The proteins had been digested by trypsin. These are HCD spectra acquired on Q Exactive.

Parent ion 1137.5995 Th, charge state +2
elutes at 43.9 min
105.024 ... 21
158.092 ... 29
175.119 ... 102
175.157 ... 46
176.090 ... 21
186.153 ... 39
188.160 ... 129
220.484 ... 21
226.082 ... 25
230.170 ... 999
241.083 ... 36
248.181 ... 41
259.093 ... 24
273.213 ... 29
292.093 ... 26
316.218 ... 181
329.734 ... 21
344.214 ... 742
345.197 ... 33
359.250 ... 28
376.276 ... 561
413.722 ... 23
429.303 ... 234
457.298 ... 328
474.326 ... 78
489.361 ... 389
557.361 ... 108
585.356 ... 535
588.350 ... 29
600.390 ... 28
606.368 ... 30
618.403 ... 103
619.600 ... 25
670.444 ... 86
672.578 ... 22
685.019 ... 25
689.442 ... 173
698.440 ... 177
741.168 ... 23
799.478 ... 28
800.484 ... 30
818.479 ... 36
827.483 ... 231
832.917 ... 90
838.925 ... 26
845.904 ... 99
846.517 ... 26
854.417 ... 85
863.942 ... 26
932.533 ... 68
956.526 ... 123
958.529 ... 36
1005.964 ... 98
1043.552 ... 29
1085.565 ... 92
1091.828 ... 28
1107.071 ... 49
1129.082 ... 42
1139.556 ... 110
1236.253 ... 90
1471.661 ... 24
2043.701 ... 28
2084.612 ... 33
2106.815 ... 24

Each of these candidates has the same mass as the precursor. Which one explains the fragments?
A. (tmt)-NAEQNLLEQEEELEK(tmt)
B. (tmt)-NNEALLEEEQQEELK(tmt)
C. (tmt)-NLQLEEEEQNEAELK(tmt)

Answer: C ((tmt)-NLQLEEEEQNEAELK(tmt)). How many b and y ions match? 3 for A, 4 for B and 13 for C.

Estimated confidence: 0.99
Peaks accounted for:
- 376.276: y_1
- 489.361: y_2
- 618.403: y_3
- 689.442: y_4
- 818.479: y_5
- 932.533: y_6
- 344.214: b_1
- 457.298: b_2
- 585.356: b_3
- 698.440: b_4
- 827.483: b_5
- 956.526: b_6
- 1085.565: b_7
- 359.250: y_1-NH3
- 600.390: y_3-H2O
- 1043.552: y_7-NH3
- 316.218: a_1
- 429.303: a_2
- 557.361: a_3
- 670.444: a_4
- 1129.082: prec-NH3(2+)
- 241.083: internal EE-H2O
- 259.093: internal EE
- 230.170: whole tag